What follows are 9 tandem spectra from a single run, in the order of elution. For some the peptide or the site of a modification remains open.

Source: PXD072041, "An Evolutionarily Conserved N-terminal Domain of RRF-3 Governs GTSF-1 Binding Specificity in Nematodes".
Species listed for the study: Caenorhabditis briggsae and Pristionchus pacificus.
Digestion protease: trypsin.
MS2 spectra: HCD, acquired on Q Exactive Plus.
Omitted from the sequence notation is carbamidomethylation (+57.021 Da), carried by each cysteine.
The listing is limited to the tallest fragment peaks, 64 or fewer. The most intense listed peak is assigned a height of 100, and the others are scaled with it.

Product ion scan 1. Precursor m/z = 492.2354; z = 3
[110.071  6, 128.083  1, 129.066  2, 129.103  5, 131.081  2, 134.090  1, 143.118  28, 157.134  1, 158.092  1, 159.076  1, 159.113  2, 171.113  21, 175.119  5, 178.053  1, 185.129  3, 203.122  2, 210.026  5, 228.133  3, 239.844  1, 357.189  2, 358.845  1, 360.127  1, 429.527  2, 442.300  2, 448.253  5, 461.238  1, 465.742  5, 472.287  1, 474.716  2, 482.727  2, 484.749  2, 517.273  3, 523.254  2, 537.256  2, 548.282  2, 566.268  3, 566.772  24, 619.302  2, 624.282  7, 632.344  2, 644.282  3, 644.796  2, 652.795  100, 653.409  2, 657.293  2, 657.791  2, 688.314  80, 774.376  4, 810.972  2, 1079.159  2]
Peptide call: VAGDSDRPEGGATSR
Confidence: 98%
Fragment ions:
y13(2+)	652.795
y14(2+)	688.314
a2	143.118
y11(2+)	566.772
b2	171.113
y12(2+)	624.282
y9(2+)	465.742
y1	175.119
y8	774.376
y13-NH3(2+)	644.282
b3	228.133
y10(2+)	523.254
y6	548.282
internal-AG	129.066
y1-NH3	158.092

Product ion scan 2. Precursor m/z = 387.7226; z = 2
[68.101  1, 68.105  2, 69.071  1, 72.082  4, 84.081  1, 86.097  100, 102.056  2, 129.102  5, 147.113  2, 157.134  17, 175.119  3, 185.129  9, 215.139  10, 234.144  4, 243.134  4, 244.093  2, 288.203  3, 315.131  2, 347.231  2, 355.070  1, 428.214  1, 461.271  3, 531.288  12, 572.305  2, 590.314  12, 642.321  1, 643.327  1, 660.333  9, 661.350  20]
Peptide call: LAENLSK
Confidence: 95%
Fragment ions:
Imm-L/I	86.097
y6	661.350
a2	157.134
y5	590.314
b2	185.129
y1-H2O	129.102
y2	234.144
y4	461.271
y1	147.113
y5-H2O	572.305
internal-AEN	315.131
y3	347.231
Imm-E	102.056
internal-EN	244.093
Imm-K-NH3	84.081
b4	428.214

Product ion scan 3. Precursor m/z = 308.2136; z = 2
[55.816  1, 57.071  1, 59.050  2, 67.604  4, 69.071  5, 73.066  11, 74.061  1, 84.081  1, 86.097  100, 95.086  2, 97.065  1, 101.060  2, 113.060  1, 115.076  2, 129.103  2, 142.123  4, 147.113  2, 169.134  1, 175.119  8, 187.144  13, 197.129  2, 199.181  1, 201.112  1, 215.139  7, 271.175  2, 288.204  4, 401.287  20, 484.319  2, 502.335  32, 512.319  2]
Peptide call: no reliable match

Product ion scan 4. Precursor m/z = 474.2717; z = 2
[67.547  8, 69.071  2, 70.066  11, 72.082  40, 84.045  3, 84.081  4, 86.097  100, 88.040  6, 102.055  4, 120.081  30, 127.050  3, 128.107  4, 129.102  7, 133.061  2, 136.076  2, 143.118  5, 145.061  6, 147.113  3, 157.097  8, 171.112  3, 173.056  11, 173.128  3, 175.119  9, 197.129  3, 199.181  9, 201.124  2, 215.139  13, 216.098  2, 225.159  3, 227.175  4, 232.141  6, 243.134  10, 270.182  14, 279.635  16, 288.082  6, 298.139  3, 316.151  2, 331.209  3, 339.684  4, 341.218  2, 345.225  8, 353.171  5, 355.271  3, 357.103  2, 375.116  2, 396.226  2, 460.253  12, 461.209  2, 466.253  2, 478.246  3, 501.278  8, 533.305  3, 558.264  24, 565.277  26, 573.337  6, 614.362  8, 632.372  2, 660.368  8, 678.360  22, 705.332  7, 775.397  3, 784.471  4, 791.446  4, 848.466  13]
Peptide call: VGIIDQFR
Confidence: 55%
Fragment ions:
Imm-L/I	86.097
Imm-V	72.082
Imm-F	120.081
y4	565.277
y5	678.360
b3	270.182
y7	848.466
y1	175.119
internal-II-CO	199.181
b2	157.097
a2	129.102
Imm-D	88.040
internal-GI-CO	143.118
y5(2+)	339.684
y6	791.446
internal-II	227.175
Imm-Q-NH3	84.045
internal-GI	171.112
y6(2+)	396.226

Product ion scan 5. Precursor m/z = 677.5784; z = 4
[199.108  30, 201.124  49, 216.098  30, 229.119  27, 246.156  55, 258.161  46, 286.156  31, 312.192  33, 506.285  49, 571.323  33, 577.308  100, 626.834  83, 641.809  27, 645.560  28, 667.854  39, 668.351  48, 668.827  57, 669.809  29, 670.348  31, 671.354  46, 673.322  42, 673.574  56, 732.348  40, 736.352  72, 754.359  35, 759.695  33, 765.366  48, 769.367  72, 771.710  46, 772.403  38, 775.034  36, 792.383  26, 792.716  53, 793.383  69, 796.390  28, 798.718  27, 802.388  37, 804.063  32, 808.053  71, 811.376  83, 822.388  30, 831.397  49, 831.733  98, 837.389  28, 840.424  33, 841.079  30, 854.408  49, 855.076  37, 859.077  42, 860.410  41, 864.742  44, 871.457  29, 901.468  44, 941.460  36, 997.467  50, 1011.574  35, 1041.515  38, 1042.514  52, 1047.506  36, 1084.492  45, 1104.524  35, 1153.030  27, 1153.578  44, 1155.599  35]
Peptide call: unidentified

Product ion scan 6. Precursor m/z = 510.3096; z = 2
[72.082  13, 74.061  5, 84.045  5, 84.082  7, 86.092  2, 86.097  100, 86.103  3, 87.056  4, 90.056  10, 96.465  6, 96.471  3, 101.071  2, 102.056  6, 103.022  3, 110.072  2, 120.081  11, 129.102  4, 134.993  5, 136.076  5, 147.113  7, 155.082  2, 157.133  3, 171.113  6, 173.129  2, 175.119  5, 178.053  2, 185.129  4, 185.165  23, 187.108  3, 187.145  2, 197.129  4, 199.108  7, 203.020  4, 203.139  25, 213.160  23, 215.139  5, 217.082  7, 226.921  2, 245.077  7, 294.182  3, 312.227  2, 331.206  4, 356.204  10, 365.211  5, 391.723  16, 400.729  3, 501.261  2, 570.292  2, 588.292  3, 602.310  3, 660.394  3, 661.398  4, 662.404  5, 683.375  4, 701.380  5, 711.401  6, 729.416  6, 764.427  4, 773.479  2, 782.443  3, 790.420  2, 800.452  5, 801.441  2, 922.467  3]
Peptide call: unassigned

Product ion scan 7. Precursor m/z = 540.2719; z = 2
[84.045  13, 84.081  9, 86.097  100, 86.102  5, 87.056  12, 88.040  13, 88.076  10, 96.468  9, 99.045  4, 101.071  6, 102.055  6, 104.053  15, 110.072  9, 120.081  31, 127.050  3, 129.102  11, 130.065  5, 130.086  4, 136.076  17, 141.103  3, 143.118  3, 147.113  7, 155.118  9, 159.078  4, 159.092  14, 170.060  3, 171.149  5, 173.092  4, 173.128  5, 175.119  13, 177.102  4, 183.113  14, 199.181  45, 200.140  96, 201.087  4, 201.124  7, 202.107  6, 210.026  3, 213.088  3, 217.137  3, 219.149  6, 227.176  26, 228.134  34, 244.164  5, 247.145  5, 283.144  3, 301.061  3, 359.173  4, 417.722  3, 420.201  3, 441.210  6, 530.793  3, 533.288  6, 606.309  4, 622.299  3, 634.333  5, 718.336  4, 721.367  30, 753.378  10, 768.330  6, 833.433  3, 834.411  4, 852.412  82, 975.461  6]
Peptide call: NIMSTLNMR
Confidence: 90%
Fragment ions:
Imm-L/I	86.097
a2	200.140
y7	852.412
b2	228.134
y6	721.367
Imm-M	104.053
y1	175.119
a1	87.056
y4	533.288
y5	634.333
b3	359.173
y3	420.201

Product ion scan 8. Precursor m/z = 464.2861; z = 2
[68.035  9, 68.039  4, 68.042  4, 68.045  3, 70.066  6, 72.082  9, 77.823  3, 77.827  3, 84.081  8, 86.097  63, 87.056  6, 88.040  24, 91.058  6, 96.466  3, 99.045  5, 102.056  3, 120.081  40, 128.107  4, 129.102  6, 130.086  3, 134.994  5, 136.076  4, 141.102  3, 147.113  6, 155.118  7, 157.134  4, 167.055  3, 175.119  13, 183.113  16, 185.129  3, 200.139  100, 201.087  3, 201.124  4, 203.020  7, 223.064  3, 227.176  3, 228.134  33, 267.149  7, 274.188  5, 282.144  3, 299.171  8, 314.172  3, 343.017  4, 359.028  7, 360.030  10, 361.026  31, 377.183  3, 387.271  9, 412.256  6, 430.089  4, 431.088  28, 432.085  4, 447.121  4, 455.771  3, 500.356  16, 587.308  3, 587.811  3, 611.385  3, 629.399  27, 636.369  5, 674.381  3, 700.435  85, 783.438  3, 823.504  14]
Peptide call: NLAELIVR
Confidence: 95%
Fragment ions:
a2	200.139
y6	700.435
Imm-L/I	86.097
b2	228.134
y5	629.399
y4	500.356
y1	175.119
y3	387.271
Imm-V	72.082
b3	299.171
a1	87.056
b6-H2O	636.369
y2	274.188
internal-LA-CO	157.134
internal-LA	185.129
Imm-E	102.056
internal-LAE	314.172
b3-NH3	282.144
parent-NH3(2+)	455.771
y5-H2O	611.385
internal-LI	227.176
internal-AE	201.087

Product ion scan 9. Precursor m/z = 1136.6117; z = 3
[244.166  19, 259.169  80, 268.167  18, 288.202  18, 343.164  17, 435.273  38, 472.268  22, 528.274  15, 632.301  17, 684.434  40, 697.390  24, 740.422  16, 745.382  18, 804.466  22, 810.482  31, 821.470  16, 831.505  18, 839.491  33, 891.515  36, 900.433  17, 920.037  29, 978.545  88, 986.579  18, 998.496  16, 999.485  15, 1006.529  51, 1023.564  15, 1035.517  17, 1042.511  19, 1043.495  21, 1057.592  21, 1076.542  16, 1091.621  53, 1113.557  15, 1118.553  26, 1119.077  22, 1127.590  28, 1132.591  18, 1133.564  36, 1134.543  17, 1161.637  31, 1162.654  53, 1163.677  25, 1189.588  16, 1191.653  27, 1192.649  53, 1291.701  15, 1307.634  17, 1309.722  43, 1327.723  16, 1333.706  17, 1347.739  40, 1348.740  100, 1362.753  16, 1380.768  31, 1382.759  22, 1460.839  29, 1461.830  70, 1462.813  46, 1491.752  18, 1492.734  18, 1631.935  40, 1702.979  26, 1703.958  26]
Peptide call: VLPTTVEVFASGPLTDEGTLAFALSSQQLFLR
Confidence: 90%
Fragment ions:
y8	978.545
y9	1091.621
y10	1162.654
y11	1309.722
y3	435.273
y7	891.515
b8	839.491
y12	1380.768
y6	804.466
b10	1057.592
y2	288.202
y21(2+)	1132.591
internal-GPL	268.167
y12-H2O	1362.753
b8-H2O	821.470
b7	740.422
y11-H2O	1291.701